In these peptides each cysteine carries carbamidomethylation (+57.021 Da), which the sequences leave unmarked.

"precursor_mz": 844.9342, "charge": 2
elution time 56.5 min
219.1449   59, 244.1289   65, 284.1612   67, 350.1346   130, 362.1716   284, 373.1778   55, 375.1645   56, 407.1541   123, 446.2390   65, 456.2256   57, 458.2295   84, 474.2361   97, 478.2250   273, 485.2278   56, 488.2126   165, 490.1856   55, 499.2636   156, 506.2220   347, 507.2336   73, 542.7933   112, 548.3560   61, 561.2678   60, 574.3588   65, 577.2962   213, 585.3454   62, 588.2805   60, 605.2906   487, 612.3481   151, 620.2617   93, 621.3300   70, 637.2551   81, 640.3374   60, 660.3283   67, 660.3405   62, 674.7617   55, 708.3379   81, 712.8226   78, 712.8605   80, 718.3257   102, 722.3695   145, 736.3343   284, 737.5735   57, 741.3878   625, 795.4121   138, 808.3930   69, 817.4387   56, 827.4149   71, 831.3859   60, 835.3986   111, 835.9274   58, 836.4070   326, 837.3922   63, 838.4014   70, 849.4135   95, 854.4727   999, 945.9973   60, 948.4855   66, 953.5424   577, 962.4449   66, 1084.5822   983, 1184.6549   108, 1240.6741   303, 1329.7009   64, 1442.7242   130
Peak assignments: 499.2636 [y4] | 612.3481 [y5 +L] | 741.3878 [y6 +E] | 854.4727 [y7 +I] | 953.5424 [y8 +V] | 1084.5822 [y9 +M] | 542.7933 [y9++] | 1240.6741 [y11 +GV] | 1442.7242 [y13 +DS] | 795.4121 [y14++ +F] | 362.1716 [b3 +VFD] | 506.2220 [b5 +SG] | 605.2906 [b6 +V] | 736.3343 [b7 +M] | 835.3986 [b8 +V] | 948.4855 [b9 +I] | 712.8605 [y13-H2O++] | 488.2126 [b5-H2O] | 718.3257 [b7-H2O] | 577.2962 [a6] | 708.3379 [a7] | 835.9274 [p-H2O++] | 244.1289 [int(SGV)] | 350.1346 [int(FDS)] | 407.1541 [int(FDSG)]
Possible peptides:
- VFDSGVMVIELQSHK - firm
Modifications: none | Molecular formula: C75H121N19O23S | Explained intensity: 68% | Cleavages seen: 11 of 14 | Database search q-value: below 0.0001 | From protein: Vacuolar protein-sorting-associated protein 36 (VPS36, Q86VN1) | Position in protein: 305-319 | Protein's organism: Homo sapiens | Precursor neutral mass: 1687.854 Da | Residues whose order the peaks leave open: Q12-K15

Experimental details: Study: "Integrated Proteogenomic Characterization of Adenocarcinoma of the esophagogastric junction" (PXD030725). This sample is of Homo sapiens origin. Sample conditions: material: esophagogastric junction tissue. Protein digestion was performed with trypsin. The instrument was autoflex.